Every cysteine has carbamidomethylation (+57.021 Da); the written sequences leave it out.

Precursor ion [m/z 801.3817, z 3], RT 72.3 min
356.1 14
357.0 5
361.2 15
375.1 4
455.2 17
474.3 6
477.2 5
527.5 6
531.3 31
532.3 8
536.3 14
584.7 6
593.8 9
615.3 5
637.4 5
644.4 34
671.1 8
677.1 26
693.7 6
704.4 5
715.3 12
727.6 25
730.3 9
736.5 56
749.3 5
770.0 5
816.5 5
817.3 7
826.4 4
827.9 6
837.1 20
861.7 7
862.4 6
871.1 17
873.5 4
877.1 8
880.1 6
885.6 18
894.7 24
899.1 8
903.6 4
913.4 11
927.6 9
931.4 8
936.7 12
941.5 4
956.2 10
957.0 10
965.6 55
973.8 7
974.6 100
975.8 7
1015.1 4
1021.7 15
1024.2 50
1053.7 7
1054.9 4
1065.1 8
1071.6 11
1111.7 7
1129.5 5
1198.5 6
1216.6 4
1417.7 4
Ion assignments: none made
Putative peptide: not identified

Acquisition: The study covers Mus musculus and Rattus norvegicus. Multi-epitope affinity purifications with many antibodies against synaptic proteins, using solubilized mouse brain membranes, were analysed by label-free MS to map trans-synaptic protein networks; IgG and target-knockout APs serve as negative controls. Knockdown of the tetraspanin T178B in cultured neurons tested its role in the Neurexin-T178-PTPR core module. Experimental condition: material: brain membrane fraction; treatment: affinity purification with anti-CBLN4; method: Orbitrap Elite, CID top10. The proteins had been digested by trypsin. The experiment used CID for fragmentation. The fragment scans are low resolution (about ±0.5 m/z).